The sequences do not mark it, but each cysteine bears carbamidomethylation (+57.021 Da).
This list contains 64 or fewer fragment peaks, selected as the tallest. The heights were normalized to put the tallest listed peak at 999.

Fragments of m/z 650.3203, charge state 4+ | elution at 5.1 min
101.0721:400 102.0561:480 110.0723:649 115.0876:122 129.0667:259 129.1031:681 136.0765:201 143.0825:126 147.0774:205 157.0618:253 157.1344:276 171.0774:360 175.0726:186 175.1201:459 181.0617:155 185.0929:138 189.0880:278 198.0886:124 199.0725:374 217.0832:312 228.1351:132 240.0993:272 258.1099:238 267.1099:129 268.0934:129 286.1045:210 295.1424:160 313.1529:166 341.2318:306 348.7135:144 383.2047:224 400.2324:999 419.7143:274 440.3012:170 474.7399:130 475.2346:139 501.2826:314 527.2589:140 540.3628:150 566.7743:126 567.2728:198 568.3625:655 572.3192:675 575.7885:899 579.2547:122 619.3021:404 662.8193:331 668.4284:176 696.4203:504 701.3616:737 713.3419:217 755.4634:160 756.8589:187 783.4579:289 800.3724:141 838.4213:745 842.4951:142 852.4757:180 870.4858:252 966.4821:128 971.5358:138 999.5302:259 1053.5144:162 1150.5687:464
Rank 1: ALRVQQSSESSTSSPSQHEATPGAR
Chance of being right: 0.99
Precursor error: +3.5 ppm | Matched intensity: 86% | Bond coverage: 20 of 24 | Residues the ladder does not order: A1-R3, P22-A24
Interpreted peaks:
y1: 175.1201
y4: 400.2324
y5: 501.2826
y6: 572.3192
y7: 701.3616
y8: 838.4213
y8++: 419.7143
y9: 966.4821
y10: 1053.5144
y10++: 527.2589
y11: 1150.5687
y11++: 575.7885
y12++: 619.3021
y13++: 662.8193
y14++: 713.3419
y15++: 756.8589
y16++: 800.3724
b3: 341.2318
b4: 440.3012
b5: 568.3625
b6: 696.4203
b6++: 348.7135
b7: 783.4579
b8: 870.4858
b9: 999.5302
y4-NH3: 383.2047
y9-H2O++: 474.7399
y9-NH3++: 475.2346
y11-NH3++: 567.2728
b8-H2O: 852.4757
a2: 157.1344
a5: 540.3628
a6: 668.4284
a8: 842.4951
a9: 971.5358
internal-GA: 129.0667
internal-SS-CO: 147.0774
internal-SS-H2O: 157.0618
internal-ST-H2O: 171.0774
internal-SS: 175.0726
internal-SP: 185.0929
internal-ST: 189.0880
internal-SE-H2O: 199.0725
internal-SE: 217.0832
internal-VQ: 228.1351
internal-HE: 267.1099
internal-PSQ-H2O: 295.1424
internal-PSQ: 313.1529
internal-PSQHE: 579.2547
imm Q: 101.0721
imm E: 102.0561
imm H: 110.0723

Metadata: Origin (species): Homo sapiens. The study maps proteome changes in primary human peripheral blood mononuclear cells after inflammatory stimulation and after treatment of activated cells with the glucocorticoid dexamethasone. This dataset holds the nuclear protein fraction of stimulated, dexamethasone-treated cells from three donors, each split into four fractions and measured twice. Digestion protease: trypsin. Fragmentation type: HCD.